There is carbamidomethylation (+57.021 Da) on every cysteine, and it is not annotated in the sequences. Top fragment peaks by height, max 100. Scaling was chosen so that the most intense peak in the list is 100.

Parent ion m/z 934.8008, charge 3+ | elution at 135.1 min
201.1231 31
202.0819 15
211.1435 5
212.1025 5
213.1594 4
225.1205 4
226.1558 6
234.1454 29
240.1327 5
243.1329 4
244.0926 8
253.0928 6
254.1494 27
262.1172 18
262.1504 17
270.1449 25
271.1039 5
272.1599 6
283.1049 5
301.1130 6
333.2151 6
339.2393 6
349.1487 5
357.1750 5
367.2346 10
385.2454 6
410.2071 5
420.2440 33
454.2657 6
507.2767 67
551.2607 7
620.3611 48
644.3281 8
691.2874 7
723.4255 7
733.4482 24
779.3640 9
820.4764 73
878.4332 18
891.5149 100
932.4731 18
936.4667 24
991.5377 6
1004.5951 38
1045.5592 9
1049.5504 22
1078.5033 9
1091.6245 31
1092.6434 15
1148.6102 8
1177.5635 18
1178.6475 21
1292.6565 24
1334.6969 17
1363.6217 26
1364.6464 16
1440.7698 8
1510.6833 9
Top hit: LSSSSEEKTEVDAFNSSLASLISSVSK
Estimated confidence: 0.99
Modifications: none | Chemical formula: C118H196N30O48 | Theoretical neutral mass: 2801.3818 Da | Backbone bonds with an ion: 16 of 26 | Order not fixed by the main ion series: L1-S2, S3-E10, D12-A13, S26-K27
Identified fragments: 201.12 -> b2 | 202.08 -> NS internal | 234.15 -> y2 | 254.15 -> SLA-H2O internal | 262.12 -> FN internal | 270.14 -> b3-H2O | 272.16 -> SLA internal | 333.22 -> y3 | 349.15 -> FNS internal | 357.18 -> b4-H2O | 385.25 -> LASL internal | 420.24 -> y4 | 507.28 -> y5 | 620.36 -> y6 | 733.45 -> y7 | 820.48 -> y8 | 891.51 -> y9 | 1004.60 -> y10 | 1078.50 -> b10 | 1091.62 -> y11 | 1177.56 -> b11 | 1178.65 -> y12 | 1292.66 -> y25-H2O++ | 1363.62 -> b13 | 1510.68 -> b14

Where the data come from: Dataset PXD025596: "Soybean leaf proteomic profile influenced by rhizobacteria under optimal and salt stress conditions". Sample origin: Glycine max. Recorded for this sample: material: leaf; setting: growth chamber, vermiculite; time: 28 days after planting. Digest: trypsin. Instrument = Q Exactive HF.